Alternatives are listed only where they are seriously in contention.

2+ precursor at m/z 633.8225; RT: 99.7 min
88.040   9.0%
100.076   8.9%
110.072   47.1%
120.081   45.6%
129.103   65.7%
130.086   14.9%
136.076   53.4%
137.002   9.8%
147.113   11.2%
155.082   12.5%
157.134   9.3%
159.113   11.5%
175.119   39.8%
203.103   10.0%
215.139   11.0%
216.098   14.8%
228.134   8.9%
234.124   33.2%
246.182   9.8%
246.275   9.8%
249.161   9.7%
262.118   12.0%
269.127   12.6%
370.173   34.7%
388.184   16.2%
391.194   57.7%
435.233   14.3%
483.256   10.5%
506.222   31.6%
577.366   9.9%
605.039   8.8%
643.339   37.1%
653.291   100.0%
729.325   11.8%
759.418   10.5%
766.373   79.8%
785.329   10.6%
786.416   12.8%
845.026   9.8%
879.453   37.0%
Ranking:
#1 ATNTLIFN[+0.9840]SER	0.99
Calculated monoisotopic mass: 1265.6252 Da; Precursor error: +4.2 ppm; Share of listed intensity explained: 52%; Backbone bonds with an ion: 6 of 10; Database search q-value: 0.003; Observed mass: 1265.630 Da
Assignments: 120.081 (imm. F); 155.082 (b2-H2O+); 175.119 (y1+); 215.139 (int(TL)); 216.098 (int(TN)); 269.127 (b3-H2O+); 370.173 (b4-H2O+); 388.184 (b4+); 391.194 (y3+); 483.256 (b5-H2O+); 506.222 (y4+); 653.291 (y5+); 766.373 (y6+); 879.453 (y7+)

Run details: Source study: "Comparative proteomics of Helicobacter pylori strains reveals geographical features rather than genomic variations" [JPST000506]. Conditions of this sample: organism: Helicobacter pylori. Proteolysis: trypsin.